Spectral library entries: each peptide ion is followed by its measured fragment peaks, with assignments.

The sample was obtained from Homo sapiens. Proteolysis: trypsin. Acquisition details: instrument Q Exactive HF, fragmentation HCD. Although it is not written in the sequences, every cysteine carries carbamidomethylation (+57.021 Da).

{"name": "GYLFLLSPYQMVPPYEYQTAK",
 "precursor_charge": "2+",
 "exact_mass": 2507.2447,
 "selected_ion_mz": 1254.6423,
 "moz": [173.13, 175.12, 185.16, 197.13, 201.12, 212.10, 226.12, 233.13, 261.12, 261.16, 272.17, 334.18, 389.18, 453.25, 481.25, 487.22, 514.27, 520.23, 537.31, 549.31, 566.34, 594.33, 610.32, 619.29, 627.35, 636.34, 681.36, 701.40, 760.40, 778.34, 861.40, 932.47, 950.41, 968.44, 984.52, 999.48, 1069.57, 1078.53, 1096.53, 1098.55, 1136.55, 1150.04, 1177.57, 1185.55, 1195.61, 1236.68, 1237.66, 1314.64, 1323.11, 1326.64, 1378.78, 1400.67, 1431.30, 1431.78, 1432.60, 1433.67, 1449.80, 1456.70, 1492.69, 1714.82, 1801.87, 1802.84, 1844.86, 1915.91],
 "int": [4, 14, 3, 5, 6, 4, 4, 8, 7, 4, 4, 12, 9, 4, 7, 4, 6, 4, 5, 5, 6, 9, 5, 4, 9, 4, 7, 6, 4, 5, 6, 4, 4, 4, 27, 6, 4, 8, 100, 8, 4, 6, 4, 5, 9, 5, 5, 3, 8, 6, 11, 5, 6, 7, 5, 3, 4, 4, 4, 20, 10, 11, 4, 5],
 "label": ["", "", "", "VP internal", "y(2)-NH3", "", "", "PY-CO internal", "PY internal", "LF internal", "", "b(3)", "PYQ internal", "a(4)", "b(4)", "PPYE internal", "", "PYQM internal", "YLFL internal", "", "a(5)", "b(5)", "y(5)", "PYQMV internal", "", "", "", "", "", "", "", "", "", "", "", "y(8)", "", "y(9)-H2O", "y(9)", "", "", "", "", "", "y(10)", "", "", "", "", "y(11)", "", "", "", "", "", "", "", "", "", "y(14)", "y(15)", "", "", ""]}
Estimated probability: 0.99